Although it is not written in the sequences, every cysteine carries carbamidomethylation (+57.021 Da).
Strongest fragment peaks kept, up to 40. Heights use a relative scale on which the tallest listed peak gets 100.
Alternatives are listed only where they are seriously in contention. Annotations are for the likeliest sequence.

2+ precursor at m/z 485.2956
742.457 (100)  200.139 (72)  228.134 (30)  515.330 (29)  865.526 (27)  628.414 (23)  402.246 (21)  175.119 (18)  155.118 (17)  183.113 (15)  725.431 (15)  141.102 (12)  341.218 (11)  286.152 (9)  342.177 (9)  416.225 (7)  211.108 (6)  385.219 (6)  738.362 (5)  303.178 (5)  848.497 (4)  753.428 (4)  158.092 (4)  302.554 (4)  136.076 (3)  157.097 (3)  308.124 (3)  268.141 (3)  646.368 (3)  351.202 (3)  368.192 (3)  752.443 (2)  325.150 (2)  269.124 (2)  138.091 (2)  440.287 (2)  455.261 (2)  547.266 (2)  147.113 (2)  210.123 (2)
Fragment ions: 175.12 [y1], 303.18 [y2], 402.25 [y3], 515.33 [y4], 628.41 [y5], 742.46 [y6], 228.13 [b2], 342.18 [b3], 455.26 [b4], 158.09 [y1-NH3], 286.15 [y2-NH3], 385.22 [y3-NH3], 725.43 [y6-NH3], 210.12 [b2-H2O], 211.11 [b2-NH3], 325.15 [b3-NH3], 200.14 [a2], 341.22 [internal INL], 440.29 [internal NLIV]
Peptide: NINLIVQR - secure, 99%
Molecular formula: C42H76N14O12
Matched intensity: 74%
Bonds covered: 6 of 7
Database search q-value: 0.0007
Measured neutral mass: 968.577 Da
Residues the ladder does not order: N1-I2

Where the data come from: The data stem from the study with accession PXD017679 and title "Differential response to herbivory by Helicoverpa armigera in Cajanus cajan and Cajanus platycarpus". Derived from Cajanus cajan. Sample details: material: leaf. The peptides come from proteins digested with trypsin. Mass spectrometer: Q Exactive HF.